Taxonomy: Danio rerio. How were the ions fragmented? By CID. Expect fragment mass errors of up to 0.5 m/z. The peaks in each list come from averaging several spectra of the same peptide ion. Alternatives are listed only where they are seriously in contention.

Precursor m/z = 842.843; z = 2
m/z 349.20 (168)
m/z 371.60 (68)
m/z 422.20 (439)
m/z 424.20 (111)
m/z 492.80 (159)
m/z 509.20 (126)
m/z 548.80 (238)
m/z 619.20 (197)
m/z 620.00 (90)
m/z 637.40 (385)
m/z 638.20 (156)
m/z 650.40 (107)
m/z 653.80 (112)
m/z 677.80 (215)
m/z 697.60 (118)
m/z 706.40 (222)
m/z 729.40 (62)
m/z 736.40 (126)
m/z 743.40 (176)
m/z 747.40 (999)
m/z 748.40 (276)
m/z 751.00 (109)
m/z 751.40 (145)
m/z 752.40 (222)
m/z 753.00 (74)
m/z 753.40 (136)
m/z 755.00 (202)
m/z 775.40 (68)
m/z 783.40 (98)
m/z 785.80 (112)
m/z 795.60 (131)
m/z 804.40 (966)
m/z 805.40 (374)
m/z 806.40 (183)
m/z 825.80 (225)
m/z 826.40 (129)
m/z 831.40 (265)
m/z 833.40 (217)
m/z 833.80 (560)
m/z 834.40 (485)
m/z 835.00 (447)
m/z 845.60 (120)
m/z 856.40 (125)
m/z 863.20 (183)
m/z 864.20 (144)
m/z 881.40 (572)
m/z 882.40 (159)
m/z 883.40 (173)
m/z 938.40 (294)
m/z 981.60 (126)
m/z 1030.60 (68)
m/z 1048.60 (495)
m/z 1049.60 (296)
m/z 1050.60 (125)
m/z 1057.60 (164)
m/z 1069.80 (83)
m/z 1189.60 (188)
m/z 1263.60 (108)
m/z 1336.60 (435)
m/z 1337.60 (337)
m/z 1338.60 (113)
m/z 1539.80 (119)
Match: Q[Gln->pyro-Glu]YM[Oxidation]SQDEGPPGFDSK
Conf.: firm
Mods: cyclisation to pyroglutamate on Q1 and oxidation on M3
Calculated mass: 1683.6723 Da
Matched intensity: 55%
Residues the ladder does not order: Q1-M3, P10-G11, D13-K15
Assigned peaks:
349.20 y3
650.40 y6
747.40 y7
804.40 y8
1048.60 y10
1263.60 y12
422.20 b3
509.20 b4
637.40 b5
752.40 b6
881.40 b7
938.40 b8
1189.60 b11
1336.60 b12
729.40 y7-H2O
1030.60 y10-H2O
619.20 b5-H2O
833.80 precursor-H2O^2
748.40 y7 13C
805.40 y8 13C
882.40 b7 13C
1049.60 y10 13C
1337.60 b12 13C